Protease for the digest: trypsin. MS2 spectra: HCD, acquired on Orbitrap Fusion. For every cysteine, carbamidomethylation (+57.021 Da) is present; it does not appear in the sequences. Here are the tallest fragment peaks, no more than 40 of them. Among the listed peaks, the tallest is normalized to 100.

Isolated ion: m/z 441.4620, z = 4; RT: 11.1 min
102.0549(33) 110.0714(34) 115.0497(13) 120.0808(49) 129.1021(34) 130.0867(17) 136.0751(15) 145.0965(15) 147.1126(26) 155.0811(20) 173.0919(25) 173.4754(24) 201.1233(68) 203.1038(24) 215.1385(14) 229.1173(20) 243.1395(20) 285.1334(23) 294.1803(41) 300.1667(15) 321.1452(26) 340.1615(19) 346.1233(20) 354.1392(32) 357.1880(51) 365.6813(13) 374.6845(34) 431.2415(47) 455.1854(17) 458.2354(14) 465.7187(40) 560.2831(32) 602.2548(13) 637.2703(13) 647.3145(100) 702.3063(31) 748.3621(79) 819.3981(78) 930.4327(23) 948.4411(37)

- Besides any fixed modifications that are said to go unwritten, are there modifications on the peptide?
  Yes. On the peptide: a diglycine remnant of ubiquitin on K2.

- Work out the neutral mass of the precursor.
  1761.819 Da, i.e. (m/z − 1.00728) × 4.

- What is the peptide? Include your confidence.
  - NK(+114.04)TEDLEATSEHFK - almost certain, 99%

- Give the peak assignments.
  147.1126 → y1
294.1803 → y2
431.2415 → y3
560.2831 → y4
647.3145 → y5
748.3621 → y6
374.6845 → y6^2
819.3981 → y7
948.4411 → y8
357.1880 → b2
458.2354 → b3
702.3063 → b5
129.1021 → y1-H2O
130.0867 → y1-NH3
365.6813 → y6-H2O^2
930.4327 → y8-H2O
465.7187 → y8-H2O^2
340.1615 → b2-NH3
145.0965 → internal AT-CO
155.0811 → internal AT-H2O
173.0919 → internal AT
201.1233 → internal DL-CO
229.1173 → internal DL
285.1334 → internal HF
346.1233 → internal TED
354.1392 → internal SEH
455.1854 → internal TSEH
102.0549 → E immonium
110.0714 → H immonium
120.0808 → F immonium